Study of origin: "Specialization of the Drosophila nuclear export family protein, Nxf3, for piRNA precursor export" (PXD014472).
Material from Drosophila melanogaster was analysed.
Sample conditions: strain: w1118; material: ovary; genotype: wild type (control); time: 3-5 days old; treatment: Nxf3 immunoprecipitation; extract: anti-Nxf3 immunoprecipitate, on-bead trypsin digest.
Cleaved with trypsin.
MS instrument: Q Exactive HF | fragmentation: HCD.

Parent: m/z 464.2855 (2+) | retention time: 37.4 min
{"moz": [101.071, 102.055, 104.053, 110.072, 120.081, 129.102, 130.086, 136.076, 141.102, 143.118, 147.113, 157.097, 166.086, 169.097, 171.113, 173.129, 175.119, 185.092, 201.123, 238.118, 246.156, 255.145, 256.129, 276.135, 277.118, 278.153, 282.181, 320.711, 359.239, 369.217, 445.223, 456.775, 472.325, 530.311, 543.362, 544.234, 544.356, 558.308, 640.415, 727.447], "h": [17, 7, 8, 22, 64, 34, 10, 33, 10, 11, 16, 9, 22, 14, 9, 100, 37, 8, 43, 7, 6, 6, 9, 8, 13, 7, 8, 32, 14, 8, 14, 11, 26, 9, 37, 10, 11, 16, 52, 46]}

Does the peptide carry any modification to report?
No.

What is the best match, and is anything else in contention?
SLSPALIAR
Certainty: 99%

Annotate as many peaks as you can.
175.119 (y1), 246.156 (y2), 359.239 (y3), 472.325 (y4), 543.362 (y5), 640.415 (y6), 320.711 (y6++), 727.447 (y7), 201.123 (b2), 173.129 (a2), 141.102 (int. PA-CO), 157.097 (int. SP-CO), 169.097 (int. PA), 185.092 (int. SP), 238.118 (int. SPA-H2O), 256.129 (int. SPA), 282.181 (int. PAL)